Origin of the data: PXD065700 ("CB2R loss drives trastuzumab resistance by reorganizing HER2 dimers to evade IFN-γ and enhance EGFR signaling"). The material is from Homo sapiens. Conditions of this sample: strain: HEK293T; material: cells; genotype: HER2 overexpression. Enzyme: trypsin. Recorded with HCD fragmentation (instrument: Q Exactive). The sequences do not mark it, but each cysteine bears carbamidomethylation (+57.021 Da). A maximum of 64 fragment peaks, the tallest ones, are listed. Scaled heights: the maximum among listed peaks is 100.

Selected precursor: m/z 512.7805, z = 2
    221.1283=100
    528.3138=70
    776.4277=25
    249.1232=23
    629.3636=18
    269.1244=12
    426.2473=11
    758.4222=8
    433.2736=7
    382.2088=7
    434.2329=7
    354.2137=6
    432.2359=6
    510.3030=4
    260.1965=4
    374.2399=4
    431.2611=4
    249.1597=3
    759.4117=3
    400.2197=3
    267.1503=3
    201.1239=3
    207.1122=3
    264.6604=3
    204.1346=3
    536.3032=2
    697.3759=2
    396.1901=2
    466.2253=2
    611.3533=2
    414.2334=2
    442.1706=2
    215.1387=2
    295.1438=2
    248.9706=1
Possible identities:
1) TFFTPGNLK, probability 0.99
PTMs: none; Formula: C49H73N11O13; Calculated mass: 1023.5389 Da; Explained intensity: 80%; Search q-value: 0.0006; Measured neutral mass: 1023.546 Da; Residues whose order the peaks leave open: T1-F2, L8-K9
Peak assignments:
a2	221.13
b2	249.12
y2	260.20
y5^2	264.66
int. FF-CO	267.15
int. PGN	269.12
int. FF	295.14
y3	374.24
int. PGNL	382.21
b3	396.19
y4-NH3	414.23
y4	431.26
y5	528.31
y6-H2O	611.35
y6	629.36
y7-H2O	758.42
y7	776.43